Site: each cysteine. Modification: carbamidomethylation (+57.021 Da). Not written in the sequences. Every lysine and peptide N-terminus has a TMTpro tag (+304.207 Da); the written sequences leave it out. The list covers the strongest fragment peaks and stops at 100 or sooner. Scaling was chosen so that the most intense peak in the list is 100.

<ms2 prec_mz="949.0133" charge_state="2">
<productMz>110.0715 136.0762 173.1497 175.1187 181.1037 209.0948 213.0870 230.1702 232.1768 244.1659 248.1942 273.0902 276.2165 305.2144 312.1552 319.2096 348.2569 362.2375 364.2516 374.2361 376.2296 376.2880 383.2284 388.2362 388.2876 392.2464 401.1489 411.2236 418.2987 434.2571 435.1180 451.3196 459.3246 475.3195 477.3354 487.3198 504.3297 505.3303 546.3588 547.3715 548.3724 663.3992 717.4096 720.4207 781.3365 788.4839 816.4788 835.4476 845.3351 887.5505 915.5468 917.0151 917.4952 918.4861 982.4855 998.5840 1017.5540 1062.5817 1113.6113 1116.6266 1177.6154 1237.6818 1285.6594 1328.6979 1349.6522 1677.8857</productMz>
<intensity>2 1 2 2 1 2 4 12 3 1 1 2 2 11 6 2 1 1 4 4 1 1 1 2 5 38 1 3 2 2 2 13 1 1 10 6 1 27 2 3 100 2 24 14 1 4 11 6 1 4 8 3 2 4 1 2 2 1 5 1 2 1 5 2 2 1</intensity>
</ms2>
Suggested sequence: SLPDVVM(ox)N(deam)GDPK
Conf.: 0.99
Modified residues: oxidation on M7 and deamidation on N8; Formula: C70[13C]14H139N15[15N]4O27S; Monoisotopic mass: 1896.0160 Da; Cleavages seen: 10 of 11; Protein's organism: Homo sapiens
Fragment matches: 548.3724 -> y(2), 392.2464 -> b(1), 505.3303 -> b(2), 717.4096 -> b(4), 720.4207 -> y(4), 451.3196 -> y(1), 816.4788 -> b(5), 305.2144 -> whole tag, 477.3354 -> a(2), 915.5468 -> b(6), 312.1552 -> int PDV, 487.3198 -> b(2)-H2O, 835.4476 -> y(5), 1285.6594 -> b(10)-CH4SO, 1113.6113 -> b(8)-CH4SO, 918.4861 -> y(6)-CH4SO, 364.2516 -> a(1), 887.5505 -> a(6), 213.0870 -> int PD, 788.4839 -> a(5), 917.0151 -> precursor-CH4SO++, 411.2236 -> int PDVV, 998.5840 -> b(7)-CH4SO, 663.3992 -> y(3), 1328.6979 -> y(10)-CH4SO, 1017.5540 -> y(7)-CH4SO, 435.1180 -> int M(ox)N(deam)GD, 1177.6154 -> b(8), 1349.6522 -> b(10), 1116.6266 -> y(8)-CH4SO, 982.4855 -> y(6), 1062.5817 -> b(7)

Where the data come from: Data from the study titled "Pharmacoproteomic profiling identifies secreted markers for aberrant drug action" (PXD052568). The specimen is from Homo sapiens. Sample conditions: strain: HepaRG. The peptides result from digestion with trypsin.